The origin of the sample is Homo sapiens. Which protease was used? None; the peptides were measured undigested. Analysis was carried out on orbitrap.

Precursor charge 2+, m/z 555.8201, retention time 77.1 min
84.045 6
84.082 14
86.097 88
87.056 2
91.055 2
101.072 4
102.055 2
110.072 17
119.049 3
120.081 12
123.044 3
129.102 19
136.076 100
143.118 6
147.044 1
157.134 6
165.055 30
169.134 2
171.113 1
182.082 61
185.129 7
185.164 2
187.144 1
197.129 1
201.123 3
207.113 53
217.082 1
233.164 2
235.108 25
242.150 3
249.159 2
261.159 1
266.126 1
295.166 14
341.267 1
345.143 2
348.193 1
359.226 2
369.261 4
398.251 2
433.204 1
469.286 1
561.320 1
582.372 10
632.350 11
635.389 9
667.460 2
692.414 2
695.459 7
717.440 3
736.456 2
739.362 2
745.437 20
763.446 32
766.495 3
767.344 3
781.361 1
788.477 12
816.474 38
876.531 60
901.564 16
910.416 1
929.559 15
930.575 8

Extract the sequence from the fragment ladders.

The precursor ion (m/z 555.8201, charge 2+) has a neutral mass of 1109.626 Da.

y series read C-terminus first; origin at water plus a proton (19.018):
y1 182.082: +163.064 = Y
y2 295.166: +113.084 = L/I
y ion 635.389: +340.223 = residues not identified by this step
y ion 763.446: +128.057 = Q
y ion 876.531: +113.085 = L/I
Intact peptide (MH+) less the final y ion: 234.10 = tentatively A + Y, or F + S, or H + P, order unknown

b series, N-terminal end first, starting from the mass of a proton (1.007):
b2 235.108: +234.101 = tentatively A + Y, or F + S, or H + P, order unknown
b3 348.193: +113.085 = L/I
b5 632.350: +284.157 = tentatively Q + R, order unknown
b6 745.437: +113.087 = L/I
b7 816.474: +71.037 = A
b8 929.559: +113.085 = L/I
Mass difference, last b ion to MH+ minus H2O: 163.06 = Y

Given the precursor mass, the b ion at 632.350 and the y ion at 635.389 break bonds that are 156.10 apart: R

That gives [234.101]LQRLALY; these steps do not settle the rest. L is written for L/I.

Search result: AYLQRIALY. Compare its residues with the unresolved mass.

The gap of 234.101 is AY, calculated 234.100.
Calculated mass 1109.623 Da; observed 1109.626 Da.

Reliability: 99%
Ions assigned:
| m/z | ion |
|---|---|
| 136.076 | Y immonium |
| 86.097 | L/I immonium |
| 182.082 | y1 |
| 876.531 | y7 |
| 207.113 | a2 |
| 816.474 | b7 |
| 763.446 | y6 |
| 235.108 | b2 |
| 745.437 | b6 |
| 901.564 | a8 |
| 929.559 | b8 |
| 295.166 | y2 |
| 788.477 | a7 |
| 632.350 | b5 |
| 635.389 | y5 |
| 185.129 | int. IA |
| 157.134 | int. IA-CO |
| 84.045 | Q-NH3 immonium |
| 101.072 | Q immonium |
| 717.440 | a6 |
| 242.150 | int. LQ |
| 398.251 | int. LQR |
| 469.286 | int. QRIA |
| 348.193 | b3 |